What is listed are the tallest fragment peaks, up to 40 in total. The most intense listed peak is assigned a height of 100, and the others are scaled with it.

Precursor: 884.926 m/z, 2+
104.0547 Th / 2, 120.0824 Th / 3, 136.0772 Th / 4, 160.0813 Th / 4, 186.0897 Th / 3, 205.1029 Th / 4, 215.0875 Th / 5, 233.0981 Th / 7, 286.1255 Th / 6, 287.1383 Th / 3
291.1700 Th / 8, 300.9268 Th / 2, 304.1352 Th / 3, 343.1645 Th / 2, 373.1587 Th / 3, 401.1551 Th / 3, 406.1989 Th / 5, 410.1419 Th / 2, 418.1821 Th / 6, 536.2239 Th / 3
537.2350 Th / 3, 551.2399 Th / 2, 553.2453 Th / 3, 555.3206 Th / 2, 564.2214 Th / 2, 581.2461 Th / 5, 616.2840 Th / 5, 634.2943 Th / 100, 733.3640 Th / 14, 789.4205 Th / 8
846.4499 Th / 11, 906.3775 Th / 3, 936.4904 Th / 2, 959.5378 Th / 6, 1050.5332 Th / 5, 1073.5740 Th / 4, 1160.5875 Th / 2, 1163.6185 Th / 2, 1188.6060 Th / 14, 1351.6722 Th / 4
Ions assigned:
634.2943  y6+
733.3640  y7+
1188.6060  y11+
846.4499  y8+
291.1700  y3+
233.0981  b2+
959.5378  y9+
286.1255  b3-H2O+
418.1821  b4+
406.1989  y4+
581.2461  b5+
215.0875  b2-H2O+
616.2840  y6-H2O+
1351.6722  y12+
205.1029  a2+
1073.5740  y10+
136.0772  Y immonium
287.1383  internal-TAN
186.0897  internal-AN
906.3775  b8-NH3+
537.2350  y5+
401.1551  b4-NH3+
304.1352  b3+
104.0547  M immonium
564.2214  b5-NH3+
343.1645  internal-N(+0.98)NI
Leading candidate: MTANYN(+0.98)NILVPMDGSK - 0.95
Modifications: deamidation on N6
Chemical formula: C75H121N19O26S2
Backbone bonds with an ion: 12 of 15
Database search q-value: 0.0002
Protein: Universal stress protein (KII88_08655, A0AB35G1F1)
Observed mass: 1767.837 Da
Order not shown by the fragments: M1-T2, G14-K16

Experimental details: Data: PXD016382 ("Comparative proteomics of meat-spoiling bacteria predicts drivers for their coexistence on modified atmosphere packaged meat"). The sample: material: bacterial cells; medium: meat simulation medium; time: exponential growth phase. Proteolysis was carried out with trypsin. Spectra were recorded on Q Exactive HF-X using HCD fragmentation.